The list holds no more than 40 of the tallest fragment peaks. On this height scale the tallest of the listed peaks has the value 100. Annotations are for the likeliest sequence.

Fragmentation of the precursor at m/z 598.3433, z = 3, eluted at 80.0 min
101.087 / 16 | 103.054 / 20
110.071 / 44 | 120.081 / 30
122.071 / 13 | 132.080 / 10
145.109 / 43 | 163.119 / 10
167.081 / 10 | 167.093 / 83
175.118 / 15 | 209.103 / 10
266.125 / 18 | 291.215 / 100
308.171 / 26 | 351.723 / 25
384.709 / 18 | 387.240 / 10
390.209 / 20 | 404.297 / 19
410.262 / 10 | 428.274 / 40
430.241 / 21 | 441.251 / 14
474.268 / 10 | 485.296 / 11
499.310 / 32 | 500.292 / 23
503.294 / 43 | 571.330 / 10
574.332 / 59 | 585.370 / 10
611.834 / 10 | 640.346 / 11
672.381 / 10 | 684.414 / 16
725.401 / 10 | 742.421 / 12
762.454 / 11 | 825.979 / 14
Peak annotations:
y1	175.12
y4	390.21
y5	503.29
y6	574.33
y7^2	384.71
y8^2	441.25
b3	500.29
b4	571.33
b5	684.41
immonium H	110.07
tag ion	145.11
Ranked matches:
* [iTRAQ4plex]-LNQALLDLH[Carbamidomethyl]ALGSAR - high
Modifications: an iTRAQ 4-plex tag on the N-terminus and carbamidomethylation on H9 | Theoretical neutral mass: 1792.0077 Da | Precursor error: +0.2 ppm | Explained intensity: 33% | Bond coverage: 9 of 14 | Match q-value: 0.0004

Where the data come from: Sample species: Homo sapiens. Experimental condition: material: brain vessel tissue; groups in itraq mix: control and three intracranial aneurysm subgroups (pooled). For digestion, trypsin was used. Spectra were acquired by HCD fragmentation; the instrument was LTQ Orbitrap.